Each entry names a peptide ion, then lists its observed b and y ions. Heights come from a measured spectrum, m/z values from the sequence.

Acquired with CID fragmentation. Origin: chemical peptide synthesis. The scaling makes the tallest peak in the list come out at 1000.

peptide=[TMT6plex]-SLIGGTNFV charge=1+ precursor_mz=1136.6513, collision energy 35
1019.572; 1000 (b8)
872.504; 790 (b7)
543.370; 600 (b3)
430.286; 350 (b2)
758.461; 320 (b6)
600.392; 260 (b4)
657.413; 220 (b5)
707.372; 30 (y7)
820.456; 30 (y8)
317.202; 20 (b1)

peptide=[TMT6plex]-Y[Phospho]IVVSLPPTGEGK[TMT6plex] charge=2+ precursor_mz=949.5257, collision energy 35
914.514; 1000 (y7)
784.421; 270 (b4)
1114.631; 180 (y9)
685.352; 140 (b3)
1027.599; 100 (y8)
984.537; 80 (b6)
1213.699; 80 (y10)
871.453; 70 (b5)
586.284; 60 (b2)
817.462; 60 (y6)
433.297; 40 (y2)
473.200; 40 (b1)
1312.767; 40 (y11)
557.819; 30 (y9²⁺)
619.361; 30 (y4)
656.887; 30 (y11²⁺)
376.276; 20 (y1)
720.409; 20 (y5)
1425.851; 20 (y12)
1465.754; 20 (b11)
562.340; 10 (y3)
1081.590; 10 (b7)

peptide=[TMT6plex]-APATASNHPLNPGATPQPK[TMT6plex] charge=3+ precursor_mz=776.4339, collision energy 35
652.351; 1000 (b11²⁺)
698.440; 556 (y4)
1024.599; 533 (y8)
743.422; 367 (y12²⁺)
979.516; 367 (b8)
1076.569; 311 (b9)
473.328; 244 (y2)
490.262; 233 (b8²⁺)
538.788; 233 (b9²⁺)
595.330; 211 (b10²⁺)
764.907; 211 (b14²⁺)
842.457; 200 (b7)
815.431; 189 (b15²⁺)
1014.047; 189 (y18²⁺)
729.389; 178 (b13²⁺)
512.803; 167 (y8²⁺)
674.893; 144 (y11²⁺)
700.878; 144 (b12²⁺)
927.546; 144 (y7)
728.414; 122 (b6)
799.488; 122 (y5)
1138.642; 100 (y9)
376.276; 89 (y1)
843.960; 89 (y14²⁺)
800.444; 78 (y13²⁺)
870.525; 78 (y6)
626.367; 67 (y10²⁺)
1303.696; 67 (b11)
301.207; 56 (b1)
641.382; 56 (b5)
1348.779; 56 (y11)
569.825; 44 (y9²⁺)
570.345; 44 (b4)
965.521; 44 (y17²⁺)
976.513; 44 (b18²⁺)
1251.726; 44 (y10)
601.387; 33 (y3)
863.957; 33 (b16²⁺)
400.247; 22 (y5²⁺)
469.297; 22 (b3)
879.478; 22 (y15²⁺)
930.002; 22 (y16²⁺)
1189.653; 22 (b10)
349.724; 11 (y4²⁺)
464.277; 11 (y7²⁺)

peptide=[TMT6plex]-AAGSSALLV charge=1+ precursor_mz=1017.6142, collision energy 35
900.535; 1000 (b8)
787.451; 910 (b7)
674.367; 430 (b6)
603.330; 140 (b5)
516.298; 60 (b4)
646.377; 50 (y7)
372.244; 40 (b2)
429.266; 40 (b3)
301.207; 20 (b1)
344.254; 10 (y3)
717.414; 10 (y8)

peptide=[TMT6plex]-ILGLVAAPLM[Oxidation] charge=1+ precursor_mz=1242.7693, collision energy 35
867.586; 1000 (b7)
796.549; 570 (b6)
725.512; 350 (b5)
626.444; 220 (b4)
1077.723; 110 (b9)
513.360; 100 (b3)
456.338; 40 (b2)
964.639; 10 (b8)

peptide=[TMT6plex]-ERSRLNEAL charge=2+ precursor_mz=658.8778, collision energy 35
602.346; 1000 (b3)
593.331; 390 (b8²⁺)
557.812; 270 (b7²⁺)
479.775; 150 (y8²⁺)
493.291; 80 (b6²⁺)
359.213; 70 (b1)
802.442; 60 (y7)
958.543; 60 (y8)
358.208; 30 (y6²⁺)
436.269; 30 (b5²⁺)
515.314; 30 (b2)
379.727; 20 (b4²⁺)
559.309; 20 (y5)
715.410; 20 (y6)
758.447; 20 (b4)

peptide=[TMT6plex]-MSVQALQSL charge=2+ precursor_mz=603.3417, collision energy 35
859.491; 1000 (b6)
746.407; 633 (b5)
987.549; 533 (b7)
347.193; 333 (y3)
547.311; 233 (b3)
675.370; 233 (b4)
219.134; 167 (y2)
460.277; 133 (y4)
531.314; 133 (y5)
659.372; 100 (y6)

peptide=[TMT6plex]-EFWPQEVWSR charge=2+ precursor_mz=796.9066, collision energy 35
901.453; 1000 (y7)
692.361; 660 (b3)
1234.600; 480 (y9)
1046.514; 420 (b6)
506.281; 390 (b2)
1087.532; 360 (y8)
1145.583; 310 (b7)
547.299; 300 (y4)
359.213; 290 (b1)
917.472; 90 (b5)
1418.694; 80 (b9)
1331.662; 70 (b8)
448.230; 60 (y3)
676.341; 40 (y5)
544.270; 30 (y8²⁺)
789.413; 30 (b4)
262.151; 10 (y2)
804.400; 10 (y6)

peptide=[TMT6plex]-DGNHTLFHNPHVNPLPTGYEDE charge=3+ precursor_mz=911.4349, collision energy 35
810.315; 1000 (y7)
961.995; 990 (b15²⁺)
856.926; 610 (b13²⁺)
799.905; 360 (b12²⁺)
1020.452; 260 (y9)
750.371; 240 (b11²⁺)
1134.495; 210 (y10)
633.315; 190 (b9²⁺)
1265.622; 160 (b9)
1014.521; 140 (b7)
867.452; 110 (b6)
1467.675; 110 (y13)
1089.556; 90 (b18²⁺)
859.892; 80 (y15²⁺)
345.197; 70 (b1)
576.293; 70 (b8²⁺)
1151.579; 70 (b8)
1171.087; 70 (b19²⁺)
1194.554; 70 (y21²⁺)
1235.609; 60 (b20²⁺)
653.320; 50 (b4)
681.841; 50 (b10²⁺)
933.426; 50 (y16²⁺)
1010.521; 50 (b16²⁺)
1061.045; 50 (b17²⁺)
434.230; 40 (b6²⁺)
507.764; 40 (b7²⁺)
516.262; 40 (b3)
713.262; 40 (y6)
754.368; 40 (b5)
791.363; 40 (y14²⁺)
923.399; 40 (y8)
1040.492; 40 (y18²⁺)
1581.718; 40 (y14)
377.688; 30 (b5²⁺)
612.215; 30 (y5)
989.968; 30 (y17²⁺)
1233.563; 30 (y11)
1370.622; 30 (y12)
555.193; 20 (y4)
1109.022; 20 (y19²⁺)
1718.777; 20 (y15)
392.130; 10 (y3)
402.219; 10 (b2)
685.815; 10 (y12²⁺)
1598.802; 10 (b12)

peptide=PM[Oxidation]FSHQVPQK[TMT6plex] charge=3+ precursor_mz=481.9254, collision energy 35
601.387; 1000 (y3)
301.197; 950 (y3²⁺)
372.660; 930 (b6²⁺)
422.195; 770 (b7²⁺)
843.382; 310 (b7)
470.721; 250 (b8²⁺)
376.276; 200 (y1)
600.340; 200 (y8²⁺)
504.334; 130 (y2)
616.255; 90 (b5)
350.731; 70 (y4²⁺)
414.761; 50 (y5²⁺)
744.313; 50 (b6)
700.456; 40 (y4)
245.095; 30 (b2)
534.750; 30 (b9²⁺)
673.858; 30 (y9²⁺)
392.164; 20 (b3)
526.806; 20 (y7²⁺)
308.631; 10 (b5²⁺)

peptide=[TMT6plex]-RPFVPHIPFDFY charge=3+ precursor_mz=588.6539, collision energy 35
538.832; 1000 (b7²⁺)
718.406; 930 (b10²⁺)
791.940; 260 (b11²⁺)
688.298; 230 (y5)
482.290; 190 (b6²⁺)
483.324; 130 (b2)
660.893; 120 (b9²⁺)
329.150; 90 (y2)
567.785; 90 (y9²⁺)
689.845; 90 (y11²⁺)
801.382; 50 (y6)
182.081; 30 (y1)
444.177; 20 (y3)
469.724; 20 (y7²⁺)
315.700; 10 (b3²⁺)
365.234; 10 (b4²⁺)
386.271; 10 (b1)
413.760; 10 (b5²⁺)
729.461; 10 (b4)